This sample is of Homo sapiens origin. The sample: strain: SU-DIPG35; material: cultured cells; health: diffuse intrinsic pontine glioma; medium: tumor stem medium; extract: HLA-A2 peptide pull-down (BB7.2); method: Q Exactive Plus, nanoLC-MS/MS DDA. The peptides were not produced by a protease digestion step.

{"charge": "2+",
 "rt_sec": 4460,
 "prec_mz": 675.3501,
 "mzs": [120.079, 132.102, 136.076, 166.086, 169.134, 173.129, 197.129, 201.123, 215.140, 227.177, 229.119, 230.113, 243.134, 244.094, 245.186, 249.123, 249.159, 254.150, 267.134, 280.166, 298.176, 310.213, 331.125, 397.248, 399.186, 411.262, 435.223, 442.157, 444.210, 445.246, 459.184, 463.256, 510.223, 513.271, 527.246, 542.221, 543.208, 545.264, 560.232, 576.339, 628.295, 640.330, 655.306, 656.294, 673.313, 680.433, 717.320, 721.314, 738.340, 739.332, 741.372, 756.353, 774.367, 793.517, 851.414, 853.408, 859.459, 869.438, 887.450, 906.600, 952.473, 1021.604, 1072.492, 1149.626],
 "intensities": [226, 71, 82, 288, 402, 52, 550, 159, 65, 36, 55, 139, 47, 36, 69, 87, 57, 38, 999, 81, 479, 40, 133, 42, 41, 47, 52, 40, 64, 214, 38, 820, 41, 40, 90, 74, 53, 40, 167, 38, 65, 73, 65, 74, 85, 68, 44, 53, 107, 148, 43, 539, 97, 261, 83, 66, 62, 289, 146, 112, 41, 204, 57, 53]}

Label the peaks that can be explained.
ion	m/z
y1 +F	166.09
y2 +T	267.13
y4 +PV	463.26
y5 +I	576.34
b2 +TQ	230.11
b5 +SNE	560.23
b6 +I	673.31
b7 +T	774.37
b8 +I	887.45
y2-H2O	249.12
y4-H2O	445.25
b5-H2O	542.22
b5-NH3	543.21
b6-H2O	655.31
b6-NH3	656.29
b7-H2O	756.35
b8-H2O	869.44
a8	859.46
int. PV-CO	169.13
int. VT-CO	173.13
int. PV	197.13
int. VT	201.12
int. IT	215.14
int. EI	243.13
int. NE	244.09
int. PVT-H2O	280.17
int. PVT	298.18
int. IPV	310.21
int. SNE	331.13
int. TIPV	411.26
int. SNEI	444.21
int. QSNE	459.18
Imm-F	120.08

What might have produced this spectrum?
TQSNEITIPVTF
Estimated confidence: high

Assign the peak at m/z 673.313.
You are looking at b6 at m/z 673.313, which corresponds to the first 6 residues (TQSNEI), charge 1+.

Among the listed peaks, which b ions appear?
b2, b5, b6, b7 and b8.